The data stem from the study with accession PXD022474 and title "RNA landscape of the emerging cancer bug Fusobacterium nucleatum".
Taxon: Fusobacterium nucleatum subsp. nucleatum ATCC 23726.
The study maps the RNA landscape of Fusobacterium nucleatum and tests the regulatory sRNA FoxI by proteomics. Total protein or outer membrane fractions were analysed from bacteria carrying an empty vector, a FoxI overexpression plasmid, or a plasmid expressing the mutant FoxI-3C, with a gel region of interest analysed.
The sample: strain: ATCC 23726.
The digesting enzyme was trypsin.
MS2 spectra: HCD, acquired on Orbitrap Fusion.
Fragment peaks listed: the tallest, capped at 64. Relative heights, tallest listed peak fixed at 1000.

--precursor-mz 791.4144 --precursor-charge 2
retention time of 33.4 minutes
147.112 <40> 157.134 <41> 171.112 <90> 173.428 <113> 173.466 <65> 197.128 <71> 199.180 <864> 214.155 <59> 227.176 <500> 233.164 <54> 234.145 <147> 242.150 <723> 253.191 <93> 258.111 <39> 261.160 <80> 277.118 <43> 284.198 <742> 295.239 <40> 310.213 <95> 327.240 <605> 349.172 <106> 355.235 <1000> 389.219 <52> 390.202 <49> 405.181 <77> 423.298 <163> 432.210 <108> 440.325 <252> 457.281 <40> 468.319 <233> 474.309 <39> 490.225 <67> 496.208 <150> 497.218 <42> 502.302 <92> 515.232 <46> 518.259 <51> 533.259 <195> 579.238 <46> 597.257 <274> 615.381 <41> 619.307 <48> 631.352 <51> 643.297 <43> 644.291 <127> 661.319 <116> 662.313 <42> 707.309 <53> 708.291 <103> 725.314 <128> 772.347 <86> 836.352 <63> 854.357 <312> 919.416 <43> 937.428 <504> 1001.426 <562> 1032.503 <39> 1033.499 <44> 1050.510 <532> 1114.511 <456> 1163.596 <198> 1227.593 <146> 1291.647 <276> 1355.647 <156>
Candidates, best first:
  ILGAILFEQTM(ox)DSK	99%
PTMs: oxidation on M11; Monoisotopic mass: 1580.8120 Da; Error: +1.4 ppm; Intensity explained: 85%; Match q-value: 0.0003; Organism: Fusobacterium nucleatum; Neutral mass: 1580.814 Da; Order not shown by the fragments: none
Fragment assignments:
* 147.112 = y1
* 171.112 = internal LG
* 199.180 = a2
* 227.176 = b2
* 233.164 = internal LF-CO
* 234.145 = y2
* 242.150 = internal LGA
* 258.111 = internal EQ
* 261.160 = internal LF
* 277.118 = internal FE
* 284.198 = b3
* 327.240 = a4
* 349.172 = y3
* 355.235 = b4
* 390.202 = internal LFE
* 432.210 = y4-CH4SO
* 440.325 = a5
* 468.319 = b5
* 496.208 = y4
* 518.259 = internal LFEQ
* 533.259 = y5-CH4SO
* 597.257 = y5
* 661.319 = y6-CH4SO
* 707.309 = y6-H2O
* 708.291 = y6-NH3
* 725.314 = y6
* 836.352 = y7-H2O
* 854.357 = y7
* 937.428 = y8-CH4SO
* 1001.426 = y8
* 1050.510 = y9-CH4SO
* 1114.511 = y9
* 1163.596 = y10-CH4SO
* 1227.593 = y10
* 1291.647 = y12-CH4SO
* 1355.647 = y12